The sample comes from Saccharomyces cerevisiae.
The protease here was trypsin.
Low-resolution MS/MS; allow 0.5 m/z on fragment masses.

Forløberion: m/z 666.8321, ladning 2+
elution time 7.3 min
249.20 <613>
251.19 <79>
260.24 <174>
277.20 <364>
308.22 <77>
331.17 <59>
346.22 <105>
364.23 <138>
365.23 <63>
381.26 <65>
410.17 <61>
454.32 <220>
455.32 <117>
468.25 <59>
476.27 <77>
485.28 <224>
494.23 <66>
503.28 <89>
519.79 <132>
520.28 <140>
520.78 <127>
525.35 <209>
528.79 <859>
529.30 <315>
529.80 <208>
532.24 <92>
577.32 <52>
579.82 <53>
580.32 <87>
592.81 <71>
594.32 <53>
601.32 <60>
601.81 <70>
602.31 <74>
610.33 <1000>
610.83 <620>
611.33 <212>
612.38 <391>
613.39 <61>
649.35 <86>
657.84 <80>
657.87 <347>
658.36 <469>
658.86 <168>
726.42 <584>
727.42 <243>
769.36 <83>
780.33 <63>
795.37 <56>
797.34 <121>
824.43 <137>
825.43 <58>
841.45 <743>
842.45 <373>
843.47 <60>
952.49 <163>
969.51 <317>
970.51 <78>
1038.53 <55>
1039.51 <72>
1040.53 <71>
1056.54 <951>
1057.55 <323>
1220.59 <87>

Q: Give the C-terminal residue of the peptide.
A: Lysine, symbol K.

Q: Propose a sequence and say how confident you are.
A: IYSQDNSAGHIK
Confidence: very high
Competing matches: none close

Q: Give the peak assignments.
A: y(11)++ = 610.33; y(10)+ = 1056.54; y(10)++ = 528.79; y(8)+ = 841.45; a(2)+ = 249.20; y(7)+ = 726.42; y(6)+ = 612.38; y(8)+ isotope = 842.45; b(2)+ = 277.20; precursor-H2O++ = 657.87; y(10)+ isotope = 1057.55; y(9)+ = 969.51; y(7)+ isotope = 727.42; y(9)++ = 485.28; y(4)+ = 454.32; y(5)+ = 525.35; y(2)+ = 260.24; y(9)-NH3+ = 952.49; b(3)+ = 364.23; y(8)-NH3+ = 824.43; y(10)-H2O++ = 519.79; b(3)-H2O+ = 346.22; y(9)+ isotope = 970.51; y(9)-H2O++ = 476.27; y(10)-NH3+ = 1039.51; a(7)+ = 780.33; y(6)+ isotope = 613.39; y(11)-H2O++ = 601.32; y(8)-NH3+ isotope = 825.43; y(10)-H2O+ = 1038.53; y(6)-H2O+ = 594.32

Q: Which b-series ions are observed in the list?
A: b2 and b3.

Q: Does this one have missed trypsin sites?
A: No missed cleavages.

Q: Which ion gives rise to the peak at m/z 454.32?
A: The peak at m/z 454.32 is the ion y(4)+, which here means the last 4 residues (GHIK), charge 1+.

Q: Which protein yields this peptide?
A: Manganese resistance protein MNR2 (MNR2, P35724), residues 445 to 456.